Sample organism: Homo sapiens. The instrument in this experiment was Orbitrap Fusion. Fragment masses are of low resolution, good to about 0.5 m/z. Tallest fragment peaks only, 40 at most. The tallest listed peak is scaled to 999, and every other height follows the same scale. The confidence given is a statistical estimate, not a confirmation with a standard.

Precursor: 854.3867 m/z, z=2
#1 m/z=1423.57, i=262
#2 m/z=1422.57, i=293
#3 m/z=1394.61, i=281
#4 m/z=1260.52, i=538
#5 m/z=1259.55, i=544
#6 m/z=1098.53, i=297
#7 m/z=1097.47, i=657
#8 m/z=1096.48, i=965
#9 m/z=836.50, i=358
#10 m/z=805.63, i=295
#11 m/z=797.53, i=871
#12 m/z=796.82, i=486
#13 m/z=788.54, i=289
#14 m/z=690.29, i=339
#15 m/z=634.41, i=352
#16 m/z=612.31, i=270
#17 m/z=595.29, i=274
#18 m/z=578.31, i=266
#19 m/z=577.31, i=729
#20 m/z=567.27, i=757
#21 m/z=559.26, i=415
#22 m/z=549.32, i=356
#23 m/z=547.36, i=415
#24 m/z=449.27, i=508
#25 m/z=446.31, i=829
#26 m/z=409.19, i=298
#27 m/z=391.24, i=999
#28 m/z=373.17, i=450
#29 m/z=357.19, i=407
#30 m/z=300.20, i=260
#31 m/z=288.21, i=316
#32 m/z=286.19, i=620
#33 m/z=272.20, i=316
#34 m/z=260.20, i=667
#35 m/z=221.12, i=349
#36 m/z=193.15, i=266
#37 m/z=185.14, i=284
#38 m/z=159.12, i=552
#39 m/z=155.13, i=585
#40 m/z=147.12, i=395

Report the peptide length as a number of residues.
Peptide length = 13 residues.

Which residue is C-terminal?
K = lysine.

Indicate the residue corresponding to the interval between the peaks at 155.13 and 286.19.
The two peaks differ by 131.06; this matches methionine (M), residue mass 131.04.

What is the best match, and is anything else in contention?
1. DQR[Label:13C(6)15N(4)]EEELGEYYMK[Label:13C(6)15N(2)]: near certain

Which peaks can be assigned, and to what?
b9 1096.48
b9 M+1 1097.47
y2 286.19
y1 155.13
b10 1259.55
b10 M+1 1260.52
y3 449.27
y12²⁺ 796.82
b11 1422.57
a11 1394.61
y4-NH3 595.29
y4 612.31
b11 M+1 1423.57